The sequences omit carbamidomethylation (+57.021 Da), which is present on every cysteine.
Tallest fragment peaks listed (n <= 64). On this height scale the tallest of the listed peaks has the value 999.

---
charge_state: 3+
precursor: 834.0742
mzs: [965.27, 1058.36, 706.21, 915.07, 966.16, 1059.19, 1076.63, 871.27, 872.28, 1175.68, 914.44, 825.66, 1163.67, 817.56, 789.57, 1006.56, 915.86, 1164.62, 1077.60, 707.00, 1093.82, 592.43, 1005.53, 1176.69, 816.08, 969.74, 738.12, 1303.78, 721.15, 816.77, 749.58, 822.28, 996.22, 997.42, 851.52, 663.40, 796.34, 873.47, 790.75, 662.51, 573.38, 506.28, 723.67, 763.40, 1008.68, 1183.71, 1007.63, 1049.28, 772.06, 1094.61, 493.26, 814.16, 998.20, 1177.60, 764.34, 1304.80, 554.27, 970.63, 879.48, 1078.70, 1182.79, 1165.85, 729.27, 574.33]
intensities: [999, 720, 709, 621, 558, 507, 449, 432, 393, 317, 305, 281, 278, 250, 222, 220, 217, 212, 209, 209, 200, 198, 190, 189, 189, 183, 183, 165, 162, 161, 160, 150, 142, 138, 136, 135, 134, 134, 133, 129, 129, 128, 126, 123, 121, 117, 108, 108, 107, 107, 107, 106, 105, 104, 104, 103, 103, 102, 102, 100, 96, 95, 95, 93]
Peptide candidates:
1) LGSGAWTSGGTDSPAPARPSFPLDR (confident, 99%)
Modifications: none; Elemental formula: C109H166N32O36; Precursor mass error: -5.4 ppm; Bond coverage: 10 of 24; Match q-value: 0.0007; Protein match: BAT2 N-terminal domain-containing protein (CHLRE_01g013600v5, A0A2K3E5P4); Position in protein: 130-154; Species: Chlamydomonas reinhardtii
Interpreted peaks:
- 554.27: b6-H2O
- 662.51: y12++
- 706.21: y13++
- 763.40: y14++
- 814.16: y15++
- 817.56: b9
- 871.27: y17++
- 914.44: y18++
- 965.27: y19++
- 1058.36: y20++ or y9
- 1093.82: y21++
- 1163.67: b24++

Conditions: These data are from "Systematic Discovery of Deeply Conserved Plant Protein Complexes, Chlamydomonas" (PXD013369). The specimen is from Chlamydomonas reinhardtii. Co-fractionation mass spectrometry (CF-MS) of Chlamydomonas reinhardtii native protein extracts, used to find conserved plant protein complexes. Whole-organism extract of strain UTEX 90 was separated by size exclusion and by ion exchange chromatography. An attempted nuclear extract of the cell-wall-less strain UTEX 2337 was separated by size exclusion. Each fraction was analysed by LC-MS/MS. Recorded for this sample: run type: fraction series; strain: UTEX 2337 (cell wall-less); material: whole cells; extract: nuclear extract (CelLytic PN kit); method: size exclusion fractionation (BioSep-SEC-s4000), Orbitrap Fusion; fraction: 34. Cleavage enzyme: trypsin. Fragments were measured at unit resolution, so match them within 0.5 m/z.